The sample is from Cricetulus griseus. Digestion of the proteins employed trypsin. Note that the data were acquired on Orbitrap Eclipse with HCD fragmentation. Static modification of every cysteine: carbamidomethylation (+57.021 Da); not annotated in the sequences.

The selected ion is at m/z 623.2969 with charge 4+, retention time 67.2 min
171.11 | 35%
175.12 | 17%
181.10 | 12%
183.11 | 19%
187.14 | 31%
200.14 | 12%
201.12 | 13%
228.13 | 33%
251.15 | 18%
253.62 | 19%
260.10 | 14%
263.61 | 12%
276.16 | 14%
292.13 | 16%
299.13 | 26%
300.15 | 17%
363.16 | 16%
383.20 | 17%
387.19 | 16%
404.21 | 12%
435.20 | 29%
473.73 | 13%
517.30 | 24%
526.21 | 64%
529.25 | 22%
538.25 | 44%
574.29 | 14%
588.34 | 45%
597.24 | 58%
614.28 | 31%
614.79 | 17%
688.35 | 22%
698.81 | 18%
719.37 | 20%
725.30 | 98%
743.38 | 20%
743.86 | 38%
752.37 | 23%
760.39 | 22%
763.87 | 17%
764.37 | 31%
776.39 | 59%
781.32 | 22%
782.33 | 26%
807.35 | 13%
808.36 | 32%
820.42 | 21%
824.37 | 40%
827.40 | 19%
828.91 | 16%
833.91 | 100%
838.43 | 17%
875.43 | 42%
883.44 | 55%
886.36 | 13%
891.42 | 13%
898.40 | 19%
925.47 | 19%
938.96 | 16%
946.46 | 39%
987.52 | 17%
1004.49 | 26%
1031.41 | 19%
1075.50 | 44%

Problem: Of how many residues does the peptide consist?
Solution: Peptide length = 21 residues.

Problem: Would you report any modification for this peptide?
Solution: Negative.

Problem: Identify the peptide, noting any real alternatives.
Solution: HIDCAQVYQNEKEVGMALQEK
Assignment confidence: 99%

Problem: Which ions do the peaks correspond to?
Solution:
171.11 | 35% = unknown
175.12 | 17% = unknown
181.10 | 12% = unknown
183.11 | 19% = unknown
187.14 | 31% = unknown
200.14 | 12% = internal-QV-CO
201.12 | 13% = unknown
228.13 | 33% = internal-QV
251.15 | 18% = b2
253.62 | 19% = unknown
260.10 | 14% = internal-GMA
263.61 | 12% = b4++
276.16 | 14% = y2
292.13 | 16% = internal-YQ
299.13 | 26% = b5++
300.15 | 17% = unknown
363.16 | 16% = b6++
383.20 | 17% = unknown
387.19 | 16% = y3-NH3
404.21 | 12% = y3
435.20 | 29% = unknown
473.73 | 13% = unknown
517.30 | 24% = y4
526.21 | 64% = b4
529.25 | 22% = unknown
538.25 | 44% = unknown
574.29 | 14% = unknown
588.34 | 45% = y5
597.24 | 58% = b5
614.28 | 31% = unknown
614.79 | 17% = unknown
688.35 | 22% = y12++
698.81 | 18% = unknown
719.37 | 20% = y6
725.30 | 98% = b6
743.38 | 20% = y13-H2O++
743.86 | 38% = y13-NH3++
752.37 | 23% = y13++
760.39 | 22% = unknown
763.87 | 17% = unknown
764.37 | 31% = unknown
776.39 | 59% = y7
781.32 | 22% = unknown
782.33 | 26% = unknown
807.35 | 13% = b7-NH3
808.36 | 32% = b13++
820.42 | 21% = unknown
824.37 | 40% = b7
827.40 | 19% = unknown
828.91 | 16% = unknown
833.91 | 100% = y14++
838.43 | 17% = unknown
875.43 | 42% = unknown
883.44 | 55% = y15++
886.36 | 13% = unknown
891.42 | 13% = unknown
898.40 | 19% = unknown
925.47 | 19% = unknown
938.96 | 16% = y16-NH3++
946.46 | 39% = unknown
987.52 | 17% = unknown
1004.49 | 26% = y9
1031.41 | 19% = unknown
1075.50 | 44% = unknown